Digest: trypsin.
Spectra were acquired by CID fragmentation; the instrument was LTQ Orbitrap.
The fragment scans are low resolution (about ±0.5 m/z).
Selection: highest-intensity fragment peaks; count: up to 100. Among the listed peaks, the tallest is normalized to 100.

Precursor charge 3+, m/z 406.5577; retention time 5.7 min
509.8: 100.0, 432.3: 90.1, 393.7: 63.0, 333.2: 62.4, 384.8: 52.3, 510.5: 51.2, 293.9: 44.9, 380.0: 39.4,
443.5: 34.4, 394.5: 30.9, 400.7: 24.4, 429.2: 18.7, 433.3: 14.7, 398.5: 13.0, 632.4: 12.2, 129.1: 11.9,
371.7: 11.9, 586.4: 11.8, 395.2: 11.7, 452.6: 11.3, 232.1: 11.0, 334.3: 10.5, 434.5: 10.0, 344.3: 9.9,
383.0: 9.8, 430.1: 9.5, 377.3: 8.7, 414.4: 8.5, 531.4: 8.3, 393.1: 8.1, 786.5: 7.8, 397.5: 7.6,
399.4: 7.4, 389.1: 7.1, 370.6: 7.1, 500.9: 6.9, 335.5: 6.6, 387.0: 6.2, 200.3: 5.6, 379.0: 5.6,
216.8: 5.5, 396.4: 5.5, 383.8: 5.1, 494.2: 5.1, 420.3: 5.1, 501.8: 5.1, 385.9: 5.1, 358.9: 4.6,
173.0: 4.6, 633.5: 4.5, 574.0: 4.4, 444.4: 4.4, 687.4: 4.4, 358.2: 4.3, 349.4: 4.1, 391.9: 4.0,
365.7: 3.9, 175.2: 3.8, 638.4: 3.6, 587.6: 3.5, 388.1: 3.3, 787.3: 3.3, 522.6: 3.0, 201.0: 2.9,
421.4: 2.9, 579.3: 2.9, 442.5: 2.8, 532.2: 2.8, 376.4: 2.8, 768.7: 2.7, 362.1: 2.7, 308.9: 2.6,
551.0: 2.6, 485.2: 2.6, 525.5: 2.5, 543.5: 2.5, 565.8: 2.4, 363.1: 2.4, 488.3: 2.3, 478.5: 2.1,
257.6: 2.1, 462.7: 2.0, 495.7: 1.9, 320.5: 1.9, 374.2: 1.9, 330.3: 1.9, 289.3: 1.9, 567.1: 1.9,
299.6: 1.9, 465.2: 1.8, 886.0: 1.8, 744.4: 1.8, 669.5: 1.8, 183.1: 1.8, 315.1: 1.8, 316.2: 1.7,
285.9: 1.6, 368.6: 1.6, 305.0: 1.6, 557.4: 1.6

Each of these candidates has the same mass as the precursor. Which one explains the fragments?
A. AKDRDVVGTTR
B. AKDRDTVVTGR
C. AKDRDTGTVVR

B

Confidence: firm
Fragment annotation: 175.2 is y1 | 200.3 is b2 | 232.1 is y2 | 293.9 is b5 2+ | 333.2 is y3 | 344.3 is b6 2+ | 383.0 is y10 3+ | 384.8 is b7-H2O 2+ | 393.7 is b7 2+ | 400.7 is parent-H2O 3+ | 432.3 is y4 | 433.3 is y4 iso1 | 443.5 is b8 2+ | 452.6 is y8 2+ | 509.8 is y9 2+ | 531.4 is y5 | 532.2 is y5 iso1 | 586.4 is b5 | 587.6 is b5 iso1 | 632.4 is y6 | 633.5 is y6 iso1 | 687.4 is b6 | 786.5 is b7 | 787.3 is b7 iso1